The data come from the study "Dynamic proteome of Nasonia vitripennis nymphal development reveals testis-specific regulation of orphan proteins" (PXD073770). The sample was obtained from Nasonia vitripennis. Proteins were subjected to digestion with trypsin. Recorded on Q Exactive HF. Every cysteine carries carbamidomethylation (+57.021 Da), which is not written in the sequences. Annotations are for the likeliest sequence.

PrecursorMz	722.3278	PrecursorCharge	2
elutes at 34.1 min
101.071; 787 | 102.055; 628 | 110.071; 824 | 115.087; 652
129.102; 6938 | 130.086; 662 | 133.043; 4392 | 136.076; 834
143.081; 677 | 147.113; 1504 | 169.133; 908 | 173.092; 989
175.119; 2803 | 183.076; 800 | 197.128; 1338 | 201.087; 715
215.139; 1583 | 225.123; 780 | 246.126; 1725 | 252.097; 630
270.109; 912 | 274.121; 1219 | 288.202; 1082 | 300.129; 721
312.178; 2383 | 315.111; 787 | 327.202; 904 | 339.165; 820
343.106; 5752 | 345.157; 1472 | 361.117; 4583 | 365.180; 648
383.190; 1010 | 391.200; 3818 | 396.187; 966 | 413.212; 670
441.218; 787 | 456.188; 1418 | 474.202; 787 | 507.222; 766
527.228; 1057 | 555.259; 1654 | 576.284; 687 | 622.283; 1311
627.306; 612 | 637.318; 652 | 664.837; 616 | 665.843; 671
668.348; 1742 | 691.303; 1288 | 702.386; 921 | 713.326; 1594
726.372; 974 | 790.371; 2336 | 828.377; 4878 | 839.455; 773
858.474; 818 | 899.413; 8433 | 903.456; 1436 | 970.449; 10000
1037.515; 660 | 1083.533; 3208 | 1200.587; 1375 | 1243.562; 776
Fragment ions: y1+ +R at 175.119 | y2+ +H at 312.178 | y3+ +E at 441.218 | y4+ +N at 555.259 | y5+ +L at 668.348 | y6+ +C at 828.377 | y7+ +A at 899.413 | y8+ +A at 970.449 | y9+ +L at 1083.533 | y10+ +C at 1243.562 | y10++ at 622.283 | b2+ +EA at 201.087 | b3+ +C at 361.117 | b4+ +L at 474.202 | b2-H2O+ at 183.076 | b3-H2O+ at 343.106 | b4-H2O+ at 456.188 | b5-H2O+ at 527.228 | a1+ at 102.055 | a2+ at 173.092 | precursor-H2O++ at 713.326 | int(AA-CO) at 115.087 | int(AA) at 143.081 | int(CL-CO) at 246.126 | int(CL) at 274.121 | int(ACL) at 345.157 | imm H at 110.071 | imm C(cam) at 133.043
Best candidate: EACLAACLNEHR
Est. probability: 99%
Mods: only the fixed ones | Elemental formula: C57H94N20O20S2 | Precursor error: +1.1 ppm | Bond coverage: 10 of 11 | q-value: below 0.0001 | Measured neutral mass: 1442.641 Da
Probable second peptide in the scan: ELNGQIVDGQPM[Oxidation]K/2 at m/z 722.86, with y1+ at 147.113 | y3+ at 391.200 | y6+ at 691.303 | y7+ at 790.371 | y8+ at 903.456